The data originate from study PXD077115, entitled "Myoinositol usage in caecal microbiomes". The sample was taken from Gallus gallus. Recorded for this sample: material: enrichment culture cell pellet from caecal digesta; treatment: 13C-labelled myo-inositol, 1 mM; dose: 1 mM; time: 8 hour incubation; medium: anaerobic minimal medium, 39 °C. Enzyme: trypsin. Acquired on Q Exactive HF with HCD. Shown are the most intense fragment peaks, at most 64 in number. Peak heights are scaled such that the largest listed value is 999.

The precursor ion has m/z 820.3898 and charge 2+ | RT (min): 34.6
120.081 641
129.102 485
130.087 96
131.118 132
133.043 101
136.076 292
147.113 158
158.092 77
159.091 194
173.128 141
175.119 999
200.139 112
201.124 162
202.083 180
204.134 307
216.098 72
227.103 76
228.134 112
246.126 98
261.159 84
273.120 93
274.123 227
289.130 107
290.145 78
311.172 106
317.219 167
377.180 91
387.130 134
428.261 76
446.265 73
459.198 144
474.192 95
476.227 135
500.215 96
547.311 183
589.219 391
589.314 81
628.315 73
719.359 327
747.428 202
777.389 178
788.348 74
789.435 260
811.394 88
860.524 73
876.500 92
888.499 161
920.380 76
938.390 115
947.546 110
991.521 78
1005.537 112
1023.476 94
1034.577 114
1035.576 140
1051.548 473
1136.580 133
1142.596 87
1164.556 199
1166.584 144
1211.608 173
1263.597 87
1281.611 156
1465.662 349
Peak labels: 175.12 = y1 +R | 290.15 = y2 +D | 476.23 = y3 +W | 589.31 = y4 +I | 789.44 = y6 +SI | 888.50 = y7 +V | 1051.55 = y8 +Y | 1166.58 = y9 +D | 1281.61 = y10 +D | 719.36 = y11(2+) +R | 474.19 = b4 | 589.22 = b5 +D | 938.39 = b8 +YVS | 1164.56 = b10 +II | 1465.66 = b12 +WD | 158.09 = y1-NH3 | 273.12 = y2-NH3 | 459.20 = y3-NH3 | 1263.60 = y10-H2O | 920.38 = b8-H2O | 811.39 = prec-H2O(2+) | 173.13 = int. SI-CO | 201.12 = int. SI | 136.08 = immonium Y | 159.09 = immonium W
Candidate: SDRDDYVSIIWDR
Confidence: 99%
Modifications: none | Molecular formula: C71H106N20O25 | Precursor mass error: +0.8 ppm | Cleavages seen: 11 of 12 | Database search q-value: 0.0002 | From protein: Metalloendopeptidase (MEP1B, A0A8V0XBQ7) | Position in protein: 169-181 | Organism: Gallus gallus | Precursor neutral mass: 1638.765 Da